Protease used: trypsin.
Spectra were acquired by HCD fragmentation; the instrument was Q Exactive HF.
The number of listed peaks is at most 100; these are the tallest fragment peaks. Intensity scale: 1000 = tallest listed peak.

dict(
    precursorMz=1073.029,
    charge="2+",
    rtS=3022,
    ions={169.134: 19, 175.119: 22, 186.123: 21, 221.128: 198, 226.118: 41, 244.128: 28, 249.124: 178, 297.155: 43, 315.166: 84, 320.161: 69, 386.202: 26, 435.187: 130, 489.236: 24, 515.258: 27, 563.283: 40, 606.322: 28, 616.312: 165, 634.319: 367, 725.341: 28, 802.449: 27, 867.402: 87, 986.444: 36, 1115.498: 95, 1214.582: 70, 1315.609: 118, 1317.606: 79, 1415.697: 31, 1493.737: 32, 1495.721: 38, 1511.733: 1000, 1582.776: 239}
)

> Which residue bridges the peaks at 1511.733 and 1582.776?
Gap of 71.043 observed, consistent with residue mass 71.037 for alanine (A).

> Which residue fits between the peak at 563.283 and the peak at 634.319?
The residue matching the gap of 71.036 is alanine (A), residue mass 71.037.

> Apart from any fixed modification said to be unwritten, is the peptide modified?
Yes - carbamidomethylation on C17.

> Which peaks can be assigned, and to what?
175.12 y1; 725.34 y5; 986.44 y7; 1115.50 y8; 1315.61 y10; 1511.73 y12; 1582.78 y13; 249.12 b2; 320.16 b3; 435.19 b4; 563.28 b5; 634.32 b6; 1493.74 y12-H2O; 616.31 b6-H2O; 221.13 a2; 606.32 a6; 244.13 int DK; 315.17 int ADK; 386.20 int ADKA

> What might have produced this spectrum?
TFADKAPVTVENFLNYC[Carbamidomethyl]R
Chance of being right: 0.99

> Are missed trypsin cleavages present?
Missed cleavages: 1; C-terminal to K5.